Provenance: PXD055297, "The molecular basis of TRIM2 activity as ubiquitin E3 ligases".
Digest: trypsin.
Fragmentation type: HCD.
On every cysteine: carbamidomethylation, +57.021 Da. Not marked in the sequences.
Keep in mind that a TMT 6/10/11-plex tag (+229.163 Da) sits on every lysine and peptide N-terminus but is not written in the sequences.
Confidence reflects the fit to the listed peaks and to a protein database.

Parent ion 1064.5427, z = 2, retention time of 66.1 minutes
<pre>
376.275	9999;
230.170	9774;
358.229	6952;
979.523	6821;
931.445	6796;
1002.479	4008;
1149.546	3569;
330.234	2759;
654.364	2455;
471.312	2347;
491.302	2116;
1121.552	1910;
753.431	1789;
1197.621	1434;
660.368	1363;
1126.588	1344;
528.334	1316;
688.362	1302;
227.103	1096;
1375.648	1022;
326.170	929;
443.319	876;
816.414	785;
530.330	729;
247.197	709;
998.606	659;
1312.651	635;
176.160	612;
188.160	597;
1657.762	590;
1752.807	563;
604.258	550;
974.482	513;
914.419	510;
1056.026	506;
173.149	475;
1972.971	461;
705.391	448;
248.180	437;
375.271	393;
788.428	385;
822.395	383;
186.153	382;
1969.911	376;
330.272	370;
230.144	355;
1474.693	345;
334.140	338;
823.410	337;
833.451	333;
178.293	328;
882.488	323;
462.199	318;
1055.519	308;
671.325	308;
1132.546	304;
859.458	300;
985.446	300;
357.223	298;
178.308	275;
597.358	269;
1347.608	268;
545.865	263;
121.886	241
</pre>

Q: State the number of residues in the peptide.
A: It contains 14 residues.

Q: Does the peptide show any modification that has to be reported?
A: Modifications to report: none.

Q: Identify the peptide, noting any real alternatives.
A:
* QLGCQDAFPEVYDK - 99%

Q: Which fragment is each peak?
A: 376.275: y1, 491.302: y2, 654.364: y3, 753.431: y4, 882.488: y5, 979.523: y6, 1126.588: y7, 1197.621: y8, 1312.651: y9, 1657.762: y12, 358.229: b1, 471.312: b2, 528.334: b3, 688.362: b4, 816.414: b5, 931.445: b6, 1002.479: b7, 1149.546: b8, 1375.648: b10, 1474.693: b11, 1752.807: b13, 914.419: b6-NH3, 985.446: b7-NH3, 1132.546: b8-NH3, 330.234: a1, 443.319: a2, 660.368: a4, 788.428: a5, 974.482: a7, 1121.552: a8, 1055.519: parent-H2O++, 1056.026: parent-NH3++, 227.103: PE internal, 326.170: PEV internal, 334.140: DAF internal, 462.199: QDAF internal, 604.258: PEVYD internal, 230.170: cleaved tag

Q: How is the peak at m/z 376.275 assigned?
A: Peak at m/z 376.275, assigned y1: the last residue (K), charge 1+.